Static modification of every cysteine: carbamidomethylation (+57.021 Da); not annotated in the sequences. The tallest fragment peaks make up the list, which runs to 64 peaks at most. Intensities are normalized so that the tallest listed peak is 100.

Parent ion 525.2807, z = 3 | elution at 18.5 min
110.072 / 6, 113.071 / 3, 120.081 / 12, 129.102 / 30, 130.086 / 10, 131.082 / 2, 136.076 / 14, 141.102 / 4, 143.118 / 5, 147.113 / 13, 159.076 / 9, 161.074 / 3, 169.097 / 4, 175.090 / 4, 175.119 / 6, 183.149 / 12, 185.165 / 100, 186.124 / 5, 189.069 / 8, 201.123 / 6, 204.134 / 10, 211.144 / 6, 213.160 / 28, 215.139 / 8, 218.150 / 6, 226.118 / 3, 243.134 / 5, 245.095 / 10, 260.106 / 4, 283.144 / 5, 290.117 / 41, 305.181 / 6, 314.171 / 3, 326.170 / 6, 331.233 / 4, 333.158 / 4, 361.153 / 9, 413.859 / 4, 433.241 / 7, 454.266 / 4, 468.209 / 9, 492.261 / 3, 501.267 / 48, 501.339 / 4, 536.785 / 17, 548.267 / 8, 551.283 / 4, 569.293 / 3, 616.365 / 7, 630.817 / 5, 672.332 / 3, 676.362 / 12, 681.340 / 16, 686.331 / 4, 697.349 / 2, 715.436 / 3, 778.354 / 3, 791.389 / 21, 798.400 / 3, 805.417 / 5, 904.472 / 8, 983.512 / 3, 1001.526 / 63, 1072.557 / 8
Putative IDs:
  LVTGMAPIDKDQTGK: very high, 99%
Modifications: none
Elemental formula: C67H116N18O23S
Explained intensity: 79%
Backbone bonds with an ion: 12 of 14
Observed mass: 1572.820 Da
Residues the ladder does not order: L1-V2, G4-M5
Marked peaks:
129.102  y(1)-H2O
130.086  y(1)-NH3
131.082  int TG-CO
141.102  int AP-CO
147.113  y(1)
159.076  int TG
161.074  int GM-CO
169.097  int AP
183.149  int PI-CO
185.165  a(2)
186.124  y(2)-H2O
189.069  int GM
201.123  int VT
204.134  y(2)
211.144  int PI
213.160  b(2)
260.106  int GMA
290.117  int TGM
305.181  y(3)
326.170  int PID
361.153  int TGMA
433.241  y(4)
454.266  int PIDK
492.261  y(9)-H2O^2+
501.267  y(9)^2+
536.785  y(10)^2+
548.267  y(5)
569.293  int PIDKD
630.817  y(12)^2+
672.332  y(13)-H2O^2+
676.362  y(6)
681.340  y(13)^2+
697.349  int PIDKDQ
791.389  y(7)
904.472  y(8)
983.512  y(9)-H2O
1001.526  y(9)
1072.557  y(10)

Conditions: Organism: Roseburia intestinalis L1-82. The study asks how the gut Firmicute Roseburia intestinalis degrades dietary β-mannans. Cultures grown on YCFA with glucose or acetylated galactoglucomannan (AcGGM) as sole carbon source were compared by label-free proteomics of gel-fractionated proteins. The sample: strain: L1-82; genome: PRJNA30005; medium: YCFA with 0.5% glucose; time: mid-exponential phase. Protease: trypsin. MS instrument: Q Exactive | fragmentation: HCD.